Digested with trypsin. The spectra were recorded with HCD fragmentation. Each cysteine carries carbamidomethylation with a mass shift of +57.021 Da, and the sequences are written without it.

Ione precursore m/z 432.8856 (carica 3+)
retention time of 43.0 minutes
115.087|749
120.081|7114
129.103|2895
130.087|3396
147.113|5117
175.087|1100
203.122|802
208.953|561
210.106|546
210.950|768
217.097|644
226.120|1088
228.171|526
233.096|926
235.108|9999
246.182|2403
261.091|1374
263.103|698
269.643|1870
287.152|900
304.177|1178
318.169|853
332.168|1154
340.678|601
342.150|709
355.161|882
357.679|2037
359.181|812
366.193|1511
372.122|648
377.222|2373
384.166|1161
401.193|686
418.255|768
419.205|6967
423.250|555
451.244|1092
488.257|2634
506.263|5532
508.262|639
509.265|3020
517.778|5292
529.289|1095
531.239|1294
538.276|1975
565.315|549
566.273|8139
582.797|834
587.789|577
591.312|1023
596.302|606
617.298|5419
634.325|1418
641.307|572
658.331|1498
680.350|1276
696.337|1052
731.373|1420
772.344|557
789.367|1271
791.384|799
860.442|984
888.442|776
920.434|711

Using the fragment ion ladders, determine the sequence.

The precursor at m/z 432.8856, charge 3+, has a neutral mass of 1295.635 Da.

The y ladder begins at 19.018 (water plus a proton) and is read from the C-terminus:
y1 147.113: +128.095 = K
y2 246.182: +99.069 = V
y3 377.222: +131.040 = M
y4 506.263: +129.041 = E
y5 634.325: +128.062 = Q
y6 731.373: +97.048 = P
From the final y ion to the full peptide (MH+): 565.27 = a gap (residues unknown)

With a proton (1.007) as the starting point, the b ladder from the N-terminus reads:
b2 263.103: +262.096 = tentatively D + F, or M + M, order unknown
b3 419.205: +156.102 = R
b4 566.273: +147.068 = F
b6 791.384: +225.111 = tentatively P + Q, order unknown
b7 920.434: +129.050 = E
From the final b ion to the full peptide (MH+, water subtracted): 358.20 = a gap (residues unknown)

The steps fix [262.096]RFPQEMVK, where a mass stands for residues that they leave open.

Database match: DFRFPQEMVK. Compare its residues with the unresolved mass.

DF accounts for the 262.096 gap (calc. 262.095).
Whole peptide: calculated 1295.633 Da, measured 1295.635.

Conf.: very strong, 99%
Assignments:
- 147.113: y1
- 246.182: y2
- 377.222: y3
- 506.263: y4
- 634.325: y5
- 731.373: y6
- 366.193: y6++
- 517.778: y8++
- 591.312: y9++
- 263.103: b2
- 419.205: b3
- 210.106: b3++
- 566.273: b4
- 332.168: b5++
- 791.384: b6
- 920.434: b7
- 129.103: y1-H2O
- 130.087: y1-NH3
- 228.171: y2-H2O
- 488.257: y4-H2O
- 617.298: y5-NH3
- 357.679: y6-NH3++
- 860.442: y7-H2O
- 509.265: y8-NH3++
- 582.797: y9-NH3++
- 401.193: b3-H2O
- 235.108: a2
- 538.276: a4
- 226.120: int(PQ)
- 233.096: int(EM-CO)
- 261.091: int(EM)
- 304.177: int(FR)
- 355.161: int(PQE)
- 451.244: int(FRF)
- 529.289: int(RFPQ)
- 120.081: imm F